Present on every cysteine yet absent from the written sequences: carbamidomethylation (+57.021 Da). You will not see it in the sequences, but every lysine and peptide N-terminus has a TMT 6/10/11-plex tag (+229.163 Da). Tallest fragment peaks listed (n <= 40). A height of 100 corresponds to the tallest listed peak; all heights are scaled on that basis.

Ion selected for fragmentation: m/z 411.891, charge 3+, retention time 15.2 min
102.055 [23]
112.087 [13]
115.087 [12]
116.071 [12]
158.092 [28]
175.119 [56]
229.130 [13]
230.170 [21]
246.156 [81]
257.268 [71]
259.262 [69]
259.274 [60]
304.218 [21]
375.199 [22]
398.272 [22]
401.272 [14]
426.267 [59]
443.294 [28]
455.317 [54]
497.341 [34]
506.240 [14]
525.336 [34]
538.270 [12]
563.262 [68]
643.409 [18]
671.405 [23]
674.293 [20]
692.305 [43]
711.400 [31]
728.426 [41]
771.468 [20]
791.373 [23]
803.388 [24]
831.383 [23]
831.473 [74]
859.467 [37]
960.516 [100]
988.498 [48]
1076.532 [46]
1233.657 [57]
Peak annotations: 102.055 imm(E), 112.087 imm(R-NH3), 158.092 y1-NH3, 175.119 y1, 229.130 y2-NH3, 230.170 intact tag, 246.156 y2, 375.199 y3, 426.267 b2-NH3, 443.294 b2, 506.240 y4, 525.336 b3-NH3, 563.262 y5, 643.409 a4, 671.405 b4, 674.293 y6-H2O, 692.305 y6, 711.400 b5-NH3, 728.426 b5, 791.373 y7, 831.473 a6, 859.467 b6, 1233.657 prec
Call: GRVEGMEAR
How sure: 99%
Chemical formula: C47[13C]4H89N16[15N]O16S | From protein: Elongation factor G (fusA, P80868) | Location: 627-635 | Organism: Bacillus subtilis | Observed mass: 1232.651 Da

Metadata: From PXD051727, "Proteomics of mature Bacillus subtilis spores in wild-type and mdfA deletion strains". Source organism: Bacillus subtilis PY79. Experimental condition: strain: PY79; material: mature spores; extract: high pH reversed-phase peptide fraction; fraction: 2. Protease for the digest: trypsin. Instrument of acquisition: Orbitrap Fusion.